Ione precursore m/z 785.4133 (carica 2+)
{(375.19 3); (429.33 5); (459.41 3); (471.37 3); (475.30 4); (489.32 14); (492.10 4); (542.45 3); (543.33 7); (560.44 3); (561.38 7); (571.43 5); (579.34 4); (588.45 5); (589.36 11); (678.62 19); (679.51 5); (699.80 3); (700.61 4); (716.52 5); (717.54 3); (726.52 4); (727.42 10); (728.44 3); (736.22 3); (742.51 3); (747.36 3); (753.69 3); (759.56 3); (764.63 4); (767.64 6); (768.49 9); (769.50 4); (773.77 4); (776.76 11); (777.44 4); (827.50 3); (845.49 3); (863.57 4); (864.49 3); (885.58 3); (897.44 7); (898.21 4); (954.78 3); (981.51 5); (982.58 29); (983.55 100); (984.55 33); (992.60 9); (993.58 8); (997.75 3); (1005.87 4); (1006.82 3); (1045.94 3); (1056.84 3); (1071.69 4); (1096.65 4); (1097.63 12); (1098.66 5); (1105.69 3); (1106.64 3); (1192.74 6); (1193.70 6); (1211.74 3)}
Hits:
1. TLYSLEM[Oxidation]GSLLAGAK [fairly high, 90%]
Modified residues: oxidation on M7
Elemental formula: C69H116N16O23S
Precursor mass error: +0.0 ppm
Explained intensity: 16%
Bonds covered: 7 of 14
Protein's organism: Clostridioides difficile
Matched peaks: 459.41: y5, 716.52: y8, 863.57: y9, 992.60: y10, 1105.69: y11, 1192.74: y12, 678.62: y13++, 845.49: y9-H2O, 560.44: b5-H2O, 776.76: precursor-H2O++, 1106.64: y11 M+1, 1193.70: y12 M+1

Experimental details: The analysed material came from Clostridioides difficile 630. Conditions of this sample: strain: 630Δerm; material: cells; extract: cytosolic protein fraction; medium: brain heart infusion (BHI) complex medium; time: late exponential phase; internal standard: 15N-labelled cells grown on 15N-CDCM. Digestion was done with trypsin. Instrument and fragmentation method: LTQ Orbitrap Velos, CID. The fragment scans are low resolution (about ±0.5 m/z).